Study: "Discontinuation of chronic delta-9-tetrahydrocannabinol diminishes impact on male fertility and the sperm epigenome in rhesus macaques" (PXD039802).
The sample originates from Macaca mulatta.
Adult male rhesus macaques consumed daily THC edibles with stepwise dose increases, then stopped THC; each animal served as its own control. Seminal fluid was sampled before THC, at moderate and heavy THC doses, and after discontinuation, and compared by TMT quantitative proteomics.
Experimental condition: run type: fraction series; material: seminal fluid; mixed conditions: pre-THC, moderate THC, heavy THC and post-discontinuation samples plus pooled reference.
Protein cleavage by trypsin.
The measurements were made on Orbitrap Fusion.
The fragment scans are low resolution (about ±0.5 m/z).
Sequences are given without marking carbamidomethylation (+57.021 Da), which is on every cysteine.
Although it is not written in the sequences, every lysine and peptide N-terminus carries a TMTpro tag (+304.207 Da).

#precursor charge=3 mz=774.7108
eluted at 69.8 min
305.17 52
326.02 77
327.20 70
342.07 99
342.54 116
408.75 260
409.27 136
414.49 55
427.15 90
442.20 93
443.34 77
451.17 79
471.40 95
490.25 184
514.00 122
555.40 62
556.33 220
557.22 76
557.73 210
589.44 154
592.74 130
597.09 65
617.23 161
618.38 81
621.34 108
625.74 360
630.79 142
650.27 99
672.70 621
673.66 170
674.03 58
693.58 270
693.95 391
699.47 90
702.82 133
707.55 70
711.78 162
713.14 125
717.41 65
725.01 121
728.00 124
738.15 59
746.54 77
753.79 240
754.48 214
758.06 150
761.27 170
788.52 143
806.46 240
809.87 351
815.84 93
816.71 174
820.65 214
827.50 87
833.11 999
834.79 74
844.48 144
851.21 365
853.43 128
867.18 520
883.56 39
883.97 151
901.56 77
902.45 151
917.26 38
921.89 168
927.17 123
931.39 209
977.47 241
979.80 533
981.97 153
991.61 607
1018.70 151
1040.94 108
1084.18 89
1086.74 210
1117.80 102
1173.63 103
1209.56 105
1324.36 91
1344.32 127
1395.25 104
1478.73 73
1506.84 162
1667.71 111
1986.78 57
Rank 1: HNPYYPEDTGQVFQVSH
Assignment confidence: 99%
PTMs: only the fixed ones; Monoisotopic mass: 2321.1038 Da; Measured neutral mass: 2321.111 Da; Cleavage: one end was not made by the enzyme; Order taken from the database: H1-N2, P3-Y4, P6-E7, D8-T9, Q11-V12
Peak identities:
342.54  y3
414.49  a1
556.33  b2
557.22  b2 isotope
625.74  a3
672.70  y12++
699.47  y6-NH3
702.82  b9-H2O++
711.78  b9++
816.71  b4
844.48  y7 or b12-H2O++
853.43  b12++
883.56  y8-H2O
883.97  y15++
901.56  y8
927.17  b13++
979.80  b5
1040.94  b15++
1084.18  b16++
1117.80  y10
1478.73  b10
1506.84  y13